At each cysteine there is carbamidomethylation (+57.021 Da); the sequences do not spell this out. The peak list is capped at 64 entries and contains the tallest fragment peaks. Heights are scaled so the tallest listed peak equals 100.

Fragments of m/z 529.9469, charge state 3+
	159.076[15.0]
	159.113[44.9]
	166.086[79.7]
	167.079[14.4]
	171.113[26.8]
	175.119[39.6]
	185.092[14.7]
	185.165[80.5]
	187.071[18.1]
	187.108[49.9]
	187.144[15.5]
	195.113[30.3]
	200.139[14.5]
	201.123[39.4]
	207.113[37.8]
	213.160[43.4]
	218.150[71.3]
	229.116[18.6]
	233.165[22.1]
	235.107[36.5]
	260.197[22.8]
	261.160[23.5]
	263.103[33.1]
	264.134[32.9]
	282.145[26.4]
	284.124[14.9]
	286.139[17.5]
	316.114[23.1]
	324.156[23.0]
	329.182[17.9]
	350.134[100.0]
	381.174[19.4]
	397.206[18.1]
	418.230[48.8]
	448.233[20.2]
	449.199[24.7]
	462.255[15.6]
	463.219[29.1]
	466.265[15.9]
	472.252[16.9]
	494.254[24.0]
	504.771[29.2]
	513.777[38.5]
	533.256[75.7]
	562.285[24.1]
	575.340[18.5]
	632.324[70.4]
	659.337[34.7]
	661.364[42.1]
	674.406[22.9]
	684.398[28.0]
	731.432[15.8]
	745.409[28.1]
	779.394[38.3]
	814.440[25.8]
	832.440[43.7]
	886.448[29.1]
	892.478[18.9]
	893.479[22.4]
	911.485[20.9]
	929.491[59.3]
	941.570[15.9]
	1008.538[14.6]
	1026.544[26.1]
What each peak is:
ion	m/z
y2	218.15
y4	418.23
y5	533.26
y6	632.32
y7	745.41
y8	832.44
y9	929.49
y10	1026.54
y10(2+)	513.78
b2	187.11
b4	449.20
b5	562.29
b6	659.34
y2-H2O	200.14
y2-NH3	201.12
y3-H2O	329.18
y9-H2O	911.49
y10-H2O	1008.54
y10-H2O(2+)	504.77
a2	159.11
int PPS-H2O	264.13
int PPS	282.15
int VDA	286.14
int DAE	316.11
int SFD	350.13
int SFDL	463.22
Interpretation: VSFDLPPSLVDAEAK
Chance of being right: 99%
Close rivals: none
Modifications: none; Matched intensity: 50%; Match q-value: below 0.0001; Stretches of unproven order: V1-S2, F3-D4, A12-E13, A14-K15
Likely also present: VLGSEYPGIVISDIK/3 at m/z 530.63, with b2 213.16, y2 260.20, y4 462.26, y5 575.34, y6 674.41, y9 941.57

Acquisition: The study covers Alteromonas macleodii and Ruegeria pomeroyi DSS-3. Sample conditions: strain: DSS-3; material: cells; medium: glucose + acetate. The protease here was trypsin. The instrument was Orbitrap Fusion.